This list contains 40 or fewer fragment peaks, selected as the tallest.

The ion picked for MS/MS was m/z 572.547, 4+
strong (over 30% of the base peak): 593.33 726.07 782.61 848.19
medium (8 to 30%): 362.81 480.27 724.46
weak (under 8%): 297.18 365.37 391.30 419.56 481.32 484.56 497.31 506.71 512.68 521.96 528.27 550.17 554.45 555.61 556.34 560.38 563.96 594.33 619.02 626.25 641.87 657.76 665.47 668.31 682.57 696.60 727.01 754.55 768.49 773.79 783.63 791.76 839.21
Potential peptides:
1. TVQDIKDHVEAVDIMLDAFK 0.99
Chemical formula: C101H163N25O33S
Calculated mass: 2286.1566 Da
Matched intensity: 77%
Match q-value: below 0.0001
Source protein: Acetate kinase (ackA, A6QHP5)
Matched peaks: 365.37 y3, 480.27 y4, 593.33 y5, 724.46 y6, 362.81 y6²⁺, 619.02 b11²⁺, 726.07 b13²⁺, 782.61 b14²⁺, 848.19 b15²⁺, 481.32 y4+i, 594.33 y5+i

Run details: Species: Staphylococcus aureus subsp. aureus str. Newman. Proteins were proteolysed with trypsin. Method used for fragmentation: CID. MS2 resolution: low (0.5 m/z tolerance).